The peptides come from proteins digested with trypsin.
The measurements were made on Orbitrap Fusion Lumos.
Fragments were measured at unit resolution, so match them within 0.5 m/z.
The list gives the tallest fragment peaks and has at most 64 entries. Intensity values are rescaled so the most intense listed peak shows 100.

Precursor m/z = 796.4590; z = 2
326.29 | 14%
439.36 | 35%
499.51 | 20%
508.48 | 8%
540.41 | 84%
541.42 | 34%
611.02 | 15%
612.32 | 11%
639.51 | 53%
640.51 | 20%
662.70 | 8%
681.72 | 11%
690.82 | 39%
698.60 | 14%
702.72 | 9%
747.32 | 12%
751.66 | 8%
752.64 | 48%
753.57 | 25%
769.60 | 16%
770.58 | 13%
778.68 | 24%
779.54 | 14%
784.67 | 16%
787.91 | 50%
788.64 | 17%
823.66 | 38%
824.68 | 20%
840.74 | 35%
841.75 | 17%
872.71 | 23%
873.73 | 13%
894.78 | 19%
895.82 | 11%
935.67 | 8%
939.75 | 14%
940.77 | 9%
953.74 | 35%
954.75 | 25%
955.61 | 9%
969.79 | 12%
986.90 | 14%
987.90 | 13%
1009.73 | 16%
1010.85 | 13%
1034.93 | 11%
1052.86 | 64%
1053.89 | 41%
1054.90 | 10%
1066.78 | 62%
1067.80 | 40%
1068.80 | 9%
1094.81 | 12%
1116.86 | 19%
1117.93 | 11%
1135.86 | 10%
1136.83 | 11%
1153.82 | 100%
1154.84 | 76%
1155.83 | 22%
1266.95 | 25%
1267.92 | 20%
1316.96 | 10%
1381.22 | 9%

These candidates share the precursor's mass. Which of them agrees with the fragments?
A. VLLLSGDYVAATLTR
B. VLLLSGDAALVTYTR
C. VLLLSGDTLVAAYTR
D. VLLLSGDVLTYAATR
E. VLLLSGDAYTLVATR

B, i.e. VLLLSGDAALVTYTR. Looking at matched b and y ions, we get 11 for A, 19 for B, 11 for C, 11 for D and 13 for E.

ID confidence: very strong, 99%
Labelled peaks: 1153.82: y11 or b12, 540.41: y4, 1052.86: b11, 1066.78: y10, 639.51: y5, 787.91: prec-18^2, 752.64: y6, 1053.89: b11 isotope, 1067.80: y10 isotope, 690.82: y13^2, 823.66: y7, 439.36: y3, 840.74: b9, 953.74: b10, 541.42: y4 isotope, 1266.95: y12, 753.57: y6 isotope, 954.75: b10 isotope, 1267.92: y12 isotope, 640.51: y5 isotope, 824.68: y7 isotope, 894.78: y8, 841.75: b9 isotope, 769.60: b8, 1009.73: y9, 326.29: b3, 698.60: b7, 1010.85: y9 isotope, 747.32: y14^2, 895.82: y8 isotope, 1316.96: b13, 1135.86: b12-18, 508.48: b5-18, 751.66: b8-18, 935.67: b10-18